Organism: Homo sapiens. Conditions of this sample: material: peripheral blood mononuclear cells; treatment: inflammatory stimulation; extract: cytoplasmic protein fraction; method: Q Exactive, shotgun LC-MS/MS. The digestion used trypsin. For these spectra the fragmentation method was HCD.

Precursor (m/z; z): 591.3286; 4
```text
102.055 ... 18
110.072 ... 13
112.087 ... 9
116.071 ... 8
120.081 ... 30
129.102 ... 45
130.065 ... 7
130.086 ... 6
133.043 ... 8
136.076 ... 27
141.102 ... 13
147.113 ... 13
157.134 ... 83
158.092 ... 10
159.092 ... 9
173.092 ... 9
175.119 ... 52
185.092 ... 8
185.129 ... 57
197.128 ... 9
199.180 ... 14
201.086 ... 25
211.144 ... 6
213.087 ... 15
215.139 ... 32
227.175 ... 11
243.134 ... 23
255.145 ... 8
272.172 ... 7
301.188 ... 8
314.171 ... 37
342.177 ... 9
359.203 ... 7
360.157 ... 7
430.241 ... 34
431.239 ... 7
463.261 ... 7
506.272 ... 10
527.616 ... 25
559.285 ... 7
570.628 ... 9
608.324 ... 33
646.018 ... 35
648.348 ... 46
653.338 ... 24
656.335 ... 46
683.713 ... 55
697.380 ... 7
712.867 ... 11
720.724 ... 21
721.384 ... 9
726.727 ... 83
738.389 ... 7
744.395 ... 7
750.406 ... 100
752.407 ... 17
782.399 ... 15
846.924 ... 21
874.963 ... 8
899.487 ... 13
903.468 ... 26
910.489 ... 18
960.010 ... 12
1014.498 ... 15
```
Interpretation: LAELLLEREPLC(+57.02)LRPEAPSR (very strong)
Modifications: carbamidomethylation on C12
Chemical formula: C103H176N30O31S
Monoisotopic mass: 2361.2839 Da
Matched intensity: 72%
Bond coverage: 15 of 19
Taxon: Homo sapiens
Matched peaks:
y1	175.119
y3	359.203
y4	430.241
y5	559.285
y6	656.335
y8 2+	463.261
y11 2+	648.348
y12 2+	712.867
y13 3+	527.616
y14 3+	570.628
y15 3+	608.324
y16 3+	646.018
y17 3+	683.713
y18 3+	726.727
y19 3+	750.406
b2	185.129
b3	314.171
y1-NH3	158.092
y3-NH3	342.177
y13-NH3 2+	782.399
y14-NH3 2+	846.924
y15-NH3 2+	903.468
y16-NH3 2+	960.010
a2	157.134
int. AE-CO	173.092
int. PS	185.092
int. LL-CO	199.180
int. AE	201.086
int. PL	211.144
int. EL-CO	215.139
int. LL	227.175
int. EL	243.134
imm E	102.055
imm R-NH3	112.087
imm C(cam)	133.043